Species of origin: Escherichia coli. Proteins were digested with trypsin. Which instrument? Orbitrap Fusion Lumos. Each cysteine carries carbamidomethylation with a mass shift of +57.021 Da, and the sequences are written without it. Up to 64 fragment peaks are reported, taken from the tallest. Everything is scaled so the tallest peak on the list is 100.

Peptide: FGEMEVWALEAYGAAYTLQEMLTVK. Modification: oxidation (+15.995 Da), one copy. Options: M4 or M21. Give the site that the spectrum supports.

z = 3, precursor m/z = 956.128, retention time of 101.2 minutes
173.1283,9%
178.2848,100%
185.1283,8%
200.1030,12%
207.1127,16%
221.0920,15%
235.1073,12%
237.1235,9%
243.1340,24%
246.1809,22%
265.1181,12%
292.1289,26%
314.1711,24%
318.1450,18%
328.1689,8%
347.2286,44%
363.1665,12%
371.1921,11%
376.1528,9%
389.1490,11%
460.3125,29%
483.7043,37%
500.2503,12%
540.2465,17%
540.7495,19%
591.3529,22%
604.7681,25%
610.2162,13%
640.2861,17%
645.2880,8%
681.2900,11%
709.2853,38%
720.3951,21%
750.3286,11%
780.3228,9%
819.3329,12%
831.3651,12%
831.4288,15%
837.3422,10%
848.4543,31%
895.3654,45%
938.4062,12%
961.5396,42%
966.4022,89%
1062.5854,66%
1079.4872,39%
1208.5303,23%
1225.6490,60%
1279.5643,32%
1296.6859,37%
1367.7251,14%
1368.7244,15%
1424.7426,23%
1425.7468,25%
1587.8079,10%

A modification at M4 accounts for b8+ at 966.4022, y9+ at 1062.5854 and y10+ at 1225.6490, whereas one at M21 does not. It is on M4, making the peptide FGEM(+15.99)EVWALEAYGAAYTLQEMLTVK.

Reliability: secure, 99%
Interpreted peaks: 185.13 (int(AL)), 200.10 (int(GAA)), 207.11 (int(AY-CO)), 221.09 (int(YG)), 235.11 (int(AY)), 237.12 (int(YT-CO)), 243.13 (int(LE)), 246.18 (y2+), 265.12 (int(YT)), 292.13 (int(AYG)), 314.17 (int(ALE)), 347.23 (y3+), 363.17 (int(AYGA)), 371.19 (int(LQE)), 376.15 (int(M(+15.99)EV)), 389.15 (int(QEM)), 460.31 (y4+), 500.25 (int(WALE)), 591.35 (y5+), 610.22 (b5+), 645.29 (b6-CH4SO+), 681.29 (a6+), 709.29 (b6+), 720.40 (y6+), 831.37 (b7-CH4SO+), 831.43 (y7-NH3+), 848.45 (y7+), 895.37 (b7+), 938.41 (a8+), 961.54 (y8+), 966.40 (b8+), 1062.59 (y9+), 1079.49 (b9+), 1208.53 (b10+), 1225.65 (y10+), 1279.56 (b11+), 1296.69 (y11+), 1367.73 (y12+), 1368.72 (y12+ 13C), 1424.74 (y13+), 1425.75 (y13+ 13C), 1587.81 (y14+)